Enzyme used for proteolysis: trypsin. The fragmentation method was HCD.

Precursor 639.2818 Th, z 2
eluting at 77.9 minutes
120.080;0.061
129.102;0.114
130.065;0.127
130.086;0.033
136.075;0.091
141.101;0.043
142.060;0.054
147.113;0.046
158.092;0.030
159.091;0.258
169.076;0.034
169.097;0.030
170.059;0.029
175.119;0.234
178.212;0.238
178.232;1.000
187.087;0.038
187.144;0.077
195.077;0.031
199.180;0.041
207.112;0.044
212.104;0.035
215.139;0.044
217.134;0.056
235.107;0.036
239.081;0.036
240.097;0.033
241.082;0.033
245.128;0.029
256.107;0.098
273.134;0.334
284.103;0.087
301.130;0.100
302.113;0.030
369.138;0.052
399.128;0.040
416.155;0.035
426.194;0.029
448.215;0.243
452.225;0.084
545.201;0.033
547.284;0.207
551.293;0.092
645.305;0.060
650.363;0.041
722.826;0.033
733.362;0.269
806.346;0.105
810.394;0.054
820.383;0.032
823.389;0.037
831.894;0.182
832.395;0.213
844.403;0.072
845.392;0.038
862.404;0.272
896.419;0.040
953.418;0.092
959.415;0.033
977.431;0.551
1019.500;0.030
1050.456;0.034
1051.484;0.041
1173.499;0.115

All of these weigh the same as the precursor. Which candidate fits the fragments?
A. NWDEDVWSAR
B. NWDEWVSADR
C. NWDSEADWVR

Choice B, NWDEWVSADR. b and y ions matched in the spectrum: 7 for A, 9 for B and 5 for C.

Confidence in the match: very high
What each peak is: 175.119 y1; 448.215 y4; 547.284 y5; 733.362 y6; 862.404 y7; 977.431 y8; 301.130 b2; 416.155 b3; 545.201 b4; 158.092 y1-NH3; 959.415 y8-H2O; 284.103 b2-NH3; 399.128 b3-NH3; 273.134 a2; 302.113 int. WD; 159.091 Imm-W